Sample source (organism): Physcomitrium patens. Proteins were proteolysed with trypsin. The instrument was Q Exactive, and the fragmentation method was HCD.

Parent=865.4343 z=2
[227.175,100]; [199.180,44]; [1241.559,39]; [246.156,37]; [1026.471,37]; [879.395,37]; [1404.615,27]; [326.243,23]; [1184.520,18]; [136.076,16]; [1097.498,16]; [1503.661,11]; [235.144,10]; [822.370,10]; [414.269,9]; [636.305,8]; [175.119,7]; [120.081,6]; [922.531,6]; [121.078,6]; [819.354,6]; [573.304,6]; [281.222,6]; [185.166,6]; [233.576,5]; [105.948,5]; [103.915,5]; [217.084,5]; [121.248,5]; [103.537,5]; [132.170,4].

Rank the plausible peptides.
ILVYGSAFGGEFQDAR (prob. 99%)

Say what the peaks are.
ion	m/z
b2	227.175
a2	199.180
y12	1241.559
y2	246.156
y9	1026.471
y8	879.395
y13	1404.615
b3	326.243
y11	1184.520
immonium Y	136.076
y10	1097.498
y7	822.370
y5	636.305
y1	175.119
immonium F	120.081

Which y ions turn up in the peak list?
y1, y2, y5, y7, y8, y9, y10, y11, y12 and y13.